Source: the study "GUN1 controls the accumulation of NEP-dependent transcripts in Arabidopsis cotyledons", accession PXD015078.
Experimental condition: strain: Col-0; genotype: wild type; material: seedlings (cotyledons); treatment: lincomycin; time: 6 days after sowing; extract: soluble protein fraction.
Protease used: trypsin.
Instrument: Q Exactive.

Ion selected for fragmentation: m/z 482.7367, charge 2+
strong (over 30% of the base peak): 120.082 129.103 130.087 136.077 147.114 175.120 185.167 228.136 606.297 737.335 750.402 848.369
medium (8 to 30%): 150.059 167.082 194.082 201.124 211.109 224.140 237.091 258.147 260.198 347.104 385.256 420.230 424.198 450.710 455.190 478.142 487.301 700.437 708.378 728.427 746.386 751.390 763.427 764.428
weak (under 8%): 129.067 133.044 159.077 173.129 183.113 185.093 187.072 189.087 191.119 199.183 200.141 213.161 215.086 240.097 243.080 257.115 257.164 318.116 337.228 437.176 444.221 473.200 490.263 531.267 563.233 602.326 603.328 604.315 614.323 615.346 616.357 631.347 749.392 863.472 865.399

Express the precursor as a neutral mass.
Neutral mass = 2 × (m/z − 1.00728) = 963.459 Da.

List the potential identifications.
* VQMGEC(cam)LK, probability 0.99

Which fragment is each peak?
  129.10 y1-H2O+
  130.09 y1-NH3+
  133.04 imm. C(cam)
  147.11 y1+
  200.14 a2+
  211.11 b2-NH3+
  228.14 b2+
  260.20 y2+
  318.12 internal-MGE
  347.10 internal-GEC(cam)
  420.23 y3+
  424.20 y7-H2O++
  531.27 y4-H2O+
  606.30 y5+
  737.34 y6+
  848.37 y7-NH3+
  865.40 y7+

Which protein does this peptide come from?
Importin beta-like SAD2 homolog (At3g59020, F4J738), residues 106 to 113; the same sequence is also encoded elsewhere (other genes: 1).

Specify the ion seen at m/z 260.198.
That's y2+ at m/z 260.198, in other words the last 2 residues (LK), charge 1+.

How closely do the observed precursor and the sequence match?
Calculated m/z 482.7332 implies an error of +7.3 ppm.

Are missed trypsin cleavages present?
Zero.